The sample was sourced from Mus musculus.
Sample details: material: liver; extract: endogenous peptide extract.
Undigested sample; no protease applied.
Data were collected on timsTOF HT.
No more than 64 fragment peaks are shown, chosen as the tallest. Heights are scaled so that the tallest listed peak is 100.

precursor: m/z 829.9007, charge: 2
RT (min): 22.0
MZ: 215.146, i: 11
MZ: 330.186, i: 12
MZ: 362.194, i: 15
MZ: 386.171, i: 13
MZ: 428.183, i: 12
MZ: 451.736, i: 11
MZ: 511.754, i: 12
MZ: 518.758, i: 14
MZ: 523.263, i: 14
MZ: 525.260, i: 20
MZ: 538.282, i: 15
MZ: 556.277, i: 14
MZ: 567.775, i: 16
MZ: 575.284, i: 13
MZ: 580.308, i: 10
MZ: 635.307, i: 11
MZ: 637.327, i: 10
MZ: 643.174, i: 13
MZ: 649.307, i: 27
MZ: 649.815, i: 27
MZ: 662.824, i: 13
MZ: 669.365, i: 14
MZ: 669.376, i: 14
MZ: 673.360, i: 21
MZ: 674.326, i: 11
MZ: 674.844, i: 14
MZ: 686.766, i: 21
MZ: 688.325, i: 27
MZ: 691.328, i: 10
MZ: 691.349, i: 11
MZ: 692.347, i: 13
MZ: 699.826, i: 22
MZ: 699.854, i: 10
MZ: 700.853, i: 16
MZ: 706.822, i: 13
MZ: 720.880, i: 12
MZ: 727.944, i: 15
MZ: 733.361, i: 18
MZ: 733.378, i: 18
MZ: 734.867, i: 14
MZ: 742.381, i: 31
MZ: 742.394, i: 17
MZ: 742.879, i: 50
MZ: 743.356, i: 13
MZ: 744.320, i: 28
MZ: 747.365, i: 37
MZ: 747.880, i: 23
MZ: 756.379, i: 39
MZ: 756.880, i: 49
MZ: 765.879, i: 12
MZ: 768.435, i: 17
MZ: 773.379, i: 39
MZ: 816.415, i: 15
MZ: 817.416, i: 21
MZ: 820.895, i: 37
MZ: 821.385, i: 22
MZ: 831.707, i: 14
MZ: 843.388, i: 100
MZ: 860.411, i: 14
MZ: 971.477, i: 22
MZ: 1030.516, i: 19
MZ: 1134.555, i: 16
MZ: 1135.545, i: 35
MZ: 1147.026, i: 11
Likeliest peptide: (ac)-AGQSDKDVKYYTLE
Estimated probability: 99%
Mods: acetylation on the N-terminus; Chemical formula: C73H111N17O27; Precursor mass error: +2.0 ppm; Matched intensity: 50%; Cleavages seen: 10 of 13; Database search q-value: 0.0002; Species: Mus musculus; Neutral mass: 1657.787 Da; Residues the ladder does not order: G2-S4, D5-K6
Assignments: 362.194 is y3, 525.260 is y4, 688.325 is y5, 816.415 is y6, 1030.516 is y8, 637.327 is y10^2, 773.379 is y13^2, 386.171 is b4, 744.320 is b7, 843.388 is b8, 971.477 is b9, 1134.555 is b10, 567.775 is b10^2, 649.307 is b11^2, 699.826 is b12^2, 756.379 is b13^2, 691.328 is b12-NH3^2, 747.365 is b13-H2O^2, 820.895 is parent-H2O^2, 821.385 is parent-NH3^2, 428.183 is int YYT, 556.277 is int KYYT, 649.815 is b11^2+i, 756.880 is b13^2+i